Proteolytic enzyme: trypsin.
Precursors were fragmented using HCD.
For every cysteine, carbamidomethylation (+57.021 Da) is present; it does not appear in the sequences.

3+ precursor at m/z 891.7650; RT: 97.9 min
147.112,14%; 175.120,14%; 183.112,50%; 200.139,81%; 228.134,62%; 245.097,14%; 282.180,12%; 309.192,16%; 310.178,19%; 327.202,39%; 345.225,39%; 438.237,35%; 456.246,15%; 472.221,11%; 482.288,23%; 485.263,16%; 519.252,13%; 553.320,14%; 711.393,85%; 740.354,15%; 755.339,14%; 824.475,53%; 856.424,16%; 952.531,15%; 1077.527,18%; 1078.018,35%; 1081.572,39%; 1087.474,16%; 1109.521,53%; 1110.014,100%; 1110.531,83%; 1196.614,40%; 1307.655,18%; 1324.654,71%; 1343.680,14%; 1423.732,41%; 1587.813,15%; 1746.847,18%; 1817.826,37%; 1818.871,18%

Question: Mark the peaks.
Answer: 175.120: y(1) +R | 345.225: y(3) +AV | 482.288: y(4) +H | 553.320: y(5) +A | 711.393: y(7) +GT | 824.475: y(8) +L | 952.531: y(9) +Q | 1081.572: y(10) +E | 1196.614: y(11) +D | 1324.654: y(12) +Q | 1423.732: y(13) +V | 1746.847: y(15) +CY | 1109.521: y(20)²⁺ | 228.134: b(2) +QV | 327.202: b(3) +V | 456.246: b(4) +E | 856.424: b(8) | 1087.474: b(10) +AC | 1307.655: y(12)-NH3 | 1077.527: y(20)-CH4SO²⁺ | 309.192: b(3)-H2O | 310.178: b(3)-NH3 | 438.237: b(4)-H2O | 200.139: a(2) | 245.097: int. PM[Oxidation] | 472.221: int. PM[Oxidation]GVA | 1110.014: y(20)²⁺ 13C

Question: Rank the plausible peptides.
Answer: QVVEPM[Oxidation]GVACYVQDEQLGTAHAVR
P(correct): 0.99

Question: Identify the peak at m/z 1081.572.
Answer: It is y(10) at m/z 1081.572: the last 10 residues (EQLGTAHAVR), charge 1+.

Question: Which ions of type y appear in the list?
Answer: y1, y3, y4, y5, y7, y8, y9, y10, y11, y12, y13, y15 and y20.

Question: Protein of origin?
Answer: Bifunctional protein GlmU (glmU, Q6MHV9, Bdellovibrio bacteriovorus), residues 59 to 82.